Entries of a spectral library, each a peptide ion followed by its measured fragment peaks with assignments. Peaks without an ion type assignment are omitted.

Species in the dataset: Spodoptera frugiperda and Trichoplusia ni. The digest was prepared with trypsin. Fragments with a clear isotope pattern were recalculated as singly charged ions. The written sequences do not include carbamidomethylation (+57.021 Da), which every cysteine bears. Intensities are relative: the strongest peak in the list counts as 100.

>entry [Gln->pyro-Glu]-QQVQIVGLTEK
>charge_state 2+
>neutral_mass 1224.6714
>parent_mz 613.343
129.102[6] = y1-H2O
130.086[4] = y1-NH3
147.113[10] = y1
212.103[11] = a2
228.134[33] = int. QV
240.098[52] = b2
258.146[6] = y2-H2O
270.182[5] = int. IVG
276.156[10] = y2
311.171[21] = a3
339.166[52] = b3
341.219[4] = int. VQI
356.194[16] = int. QVQ
377.204[31] = y3
439.233[4] = a4
467.225[47] = b4
490.290[7] = y4
529.298[6] = y5-H2O
547.309[93] = y5
552.316[5] = a5
580.310[23] = b5
628.368[4] = y6-H2O
646.378[100] = y6
759.462[82] = y7
869.507[25] = y8-H2O
870.496[38] = y8-NH3
887.521[39] = y8
986.588[11] = y9
Certainty: 99%

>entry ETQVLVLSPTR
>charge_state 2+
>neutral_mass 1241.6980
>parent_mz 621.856
175.119[4] = y1
185.092[4] = int. SP
203.103[2] = a2
212.104[2] = int. TQ-H2O
213.087[4] = b2-H2O
228.136[3] = int. QV
230.114[6] = int. TQ
329.182[2] = int. TQV
341.145[35] = b3-H2O
356.195[5] = y3-NH3
359.157[14] = b3
373.220[8] = y3
430.229[2] = a4
440.214[18] = b4-H2O
443.224[4] = y4-NH3
458.223[9] = b4
460.251[35] = y4
553.303[8] = b5-H2O
571.312[4] = b5
573.336[51] = y5
670.372[2] = b6
672.405[68] = y6
785.488[100] = y7
884.558[42] = y8
994.603[5] = y9-H2O
995.584[2] = y9-NH3
1012.615[13] = y9
Certainty: 99%

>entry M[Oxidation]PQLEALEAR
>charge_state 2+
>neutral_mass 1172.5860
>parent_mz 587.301
175.119[43] = y1
181.096[11] = b2-CH4SO
245.096[8] = b2
246.156[41] = y2
373.153[9] = b3
375.196[14] = y3
488.283[10] = y4
559.318[45] = y5
688.364[57] = y6
801.450[100] = y7
912.475[11] = y8-NH3
929.504[47] = y8
1026.559[36] = y9
Certainty: 99%

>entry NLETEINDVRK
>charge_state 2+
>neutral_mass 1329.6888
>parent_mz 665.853
200.139[79] = a2
211.108[7] = b2-NH3
213.089[3] = int. ET-H2O
228.134[32] = b2
231.097[3] = int. ET
243.134[4] = int. LE
303.214[4] = y2
357.178[18] = b3
402.283[36] = y3
440.219[3] = b4-H2O
441.204[2] = b4-NH3
487.766[3] = y8 2+
543.287[3] = y9-H2O 2+
552.297[6] = y9 2+
569.260[3] = b5-H2O
587.277[3] = b5
631.355[20] = y5
656.853[3] = precursor-H2O 2+
657.336[4] = precursor-NH3 2+
744.437[25] = y6
873.476[32] = y7
974.531[73] = y8
1085.562[17] = y9-H2O
1086.547[12] = y9-NH3
1103.569[100] = y9
1216.652[11] = y10
Certainty: 99%

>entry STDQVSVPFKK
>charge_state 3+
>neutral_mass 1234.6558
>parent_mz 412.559
120.081[21] = F immonium
129.102[57] = y1-H2O
130.086[4] = y1-NH3
147.113[20] = y1
161.092[15] = a2
171.077[5] = b2-H2O
189.087[16] = b2
217.133[16] = int. PF-CO
228.135[4] = int. QV
244.093[41] = int. DQ
245.128[15] = int. PF
260.168[13] = y4 2+
275.208[27] = y2
276.171[13] = int. FK
286.102[4] = b3-H2O
343.159[4] = int. DQV
373.224[22] = int. PFK
414.161[5] = b4-H2O
422.278[13] = y3
432.172[13] = b4
519.330[100] = y4
531.245[5] = b5
618.394[5] = y5
705.428[15] = y6
804.501[10] = y7
Certainty: 99%